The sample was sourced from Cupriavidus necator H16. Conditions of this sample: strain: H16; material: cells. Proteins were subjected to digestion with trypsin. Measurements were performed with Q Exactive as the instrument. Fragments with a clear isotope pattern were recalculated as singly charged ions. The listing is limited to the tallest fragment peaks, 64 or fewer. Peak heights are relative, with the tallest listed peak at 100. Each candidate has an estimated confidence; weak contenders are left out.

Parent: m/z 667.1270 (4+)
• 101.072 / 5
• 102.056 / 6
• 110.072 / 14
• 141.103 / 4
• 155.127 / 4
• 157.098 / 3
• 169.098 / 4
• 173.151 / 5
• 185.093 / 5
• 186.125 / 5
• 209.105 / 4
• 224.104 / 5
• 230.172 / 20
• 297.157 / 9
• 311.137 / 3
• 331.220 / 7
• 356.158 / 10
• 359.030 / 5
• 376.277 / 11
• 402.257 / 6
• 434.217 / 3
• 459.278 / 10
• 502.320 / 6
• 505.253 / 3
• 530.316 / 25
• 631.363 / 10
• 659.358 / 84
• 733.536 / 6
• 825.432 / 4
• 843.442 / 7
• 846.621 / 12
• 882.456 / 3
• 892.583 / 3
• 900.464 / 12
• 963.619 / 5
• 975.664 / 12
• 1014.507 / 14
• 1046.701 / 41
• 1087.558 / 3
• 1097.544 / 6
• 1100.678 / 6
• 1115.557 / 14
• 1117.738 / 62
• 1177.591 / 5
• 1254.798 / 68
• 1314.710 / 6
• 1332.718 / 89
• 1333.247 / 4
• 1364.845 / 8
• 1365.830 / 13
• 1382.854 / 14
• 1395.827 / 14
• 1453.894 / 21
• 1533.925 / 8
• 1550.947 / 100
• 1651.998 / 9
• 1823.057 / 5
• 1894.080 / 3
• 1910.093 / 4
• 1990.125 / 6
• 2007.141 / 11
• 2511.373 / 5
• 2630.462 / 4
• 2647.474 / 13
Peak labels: 376.28 [y1 +K(tmt)], 733.54 [y2 +K(tmt)], 846.62 [y3 +I], 975.66 [y4 +E], 1046.70 [y5 +A], 1117.74 [y6 +A], 1254.80 [y7 +H], 1382.85 [y8 +Q], 1453.89 [y9 +A], 1550.95 [y10 +P], 1652.00 [y11 +T], 1823.06 [y13 +GN], 1910.09 [y14 +S], 2007.14 [y15 +P], 331.22 [b1 +(tmt)-T], 402.26 [b2 +A], 459.28 [b3 +G], 530.32 [b4 +A], 659.36 [b5 +E], 843.44 [b7 +PS], 900.46 [b8 +G], 1014.51 [b9 +N], 1115.56 [b10 +T], 1364.85 [y8-18], 1365.83 [y8-17], 1533.93 [y10-17], 1990.13 [y15-17], 825.43 [b7-18], 882.46 [b8-18], 1097.54 [b10-18], 502.32 [a4], 631.36 [a5], 1087.56 [a10], 1333.25 [parent^2], 141.10 [internal PA-28], 157.10 [internal PS-28], 169.10 [internal PA], 185.09 [internal PS], 209.11 [internal HA], 297.16 [internal PAQ], 356.16 [internal PSGN], 434.22 [internal PAQH], 505.25 [internal PAQHA], 101.07 [imm. Q], 102.06 [imm. E], 110.07 [imm. H], 230.17 [cleaved tag]
Peptide: (tmt)-TAGAEPSGNTPAQHAAEIK(tmt)K(tmt)
Match probability: 0.99
Next best: none found
Calculated monoisotopic mass: 2664.4804 Da
Cleavages seen: 19 of 19
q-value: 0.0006
Protein's organism: Cupriavidus necator
Residues whose order the peaks leave open: none